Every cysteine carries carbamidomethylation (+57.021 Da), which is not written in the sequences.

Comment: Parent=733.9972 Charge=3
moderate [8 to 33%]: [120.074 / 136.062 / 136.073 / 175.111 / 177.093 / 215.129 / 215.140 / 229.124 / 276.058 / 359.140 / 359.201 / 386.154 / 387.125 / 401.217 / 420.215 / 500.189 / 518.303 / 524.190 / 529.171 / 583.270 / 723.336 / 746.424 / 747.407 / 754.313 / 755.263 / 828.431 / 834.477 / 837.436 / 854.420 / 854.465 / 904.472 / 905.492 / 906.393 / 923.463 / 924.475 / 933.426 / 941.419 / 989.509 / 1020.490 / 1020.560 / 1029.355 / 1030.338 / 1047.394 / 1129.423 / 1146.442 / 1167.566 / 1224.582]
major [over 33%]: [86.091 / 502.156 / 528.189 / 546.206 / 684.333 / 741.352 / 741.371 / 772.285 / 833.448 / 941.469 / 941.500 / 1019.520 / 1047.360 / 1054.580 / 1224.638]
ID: QQECPECDVLSLGTYSASR (confidence 90%)
PTMs: only the fixed ones; Formula: C89H142N26O35S2; Error: +5.7 ppm; Matched intensity: 34%; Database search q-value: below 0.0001; Protein: Alpha-1,6-mannosyl-glycoprotein 2-beta-N-acetylglucosaminyltransferase (MGAT2, Q10469); Protein positions: 280-298; Species: Homo sapiens; Order not fixed by the main ion series: Q1-C4, P5-E6, C7-D8, V9-L10, T14-Y15, S16-R19
Fragment matches:
immonium Y	136.073
y4	420.215
b4-H2O	528.189
b4-NH3	529.171
b4	546.206
y6	684.333
y7-H2O	723.336
y7	741.352
b6-NH3	755.263
b6	772.285
y8	854.420
y9-H2O	923.463
y9	941.469
b8-H2O	1029.355
b8-NH3	1030.338
b8	1047.360

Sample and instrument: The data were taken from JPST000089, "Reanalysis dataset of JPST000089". This sample is of Homo sapiens origin. Conditions of this sample: strain: TIG-120; material: dermal fibroblast cells. Protein cleavage by trypsin. Tandem mass spectra were obtained on TripleTOF 5600.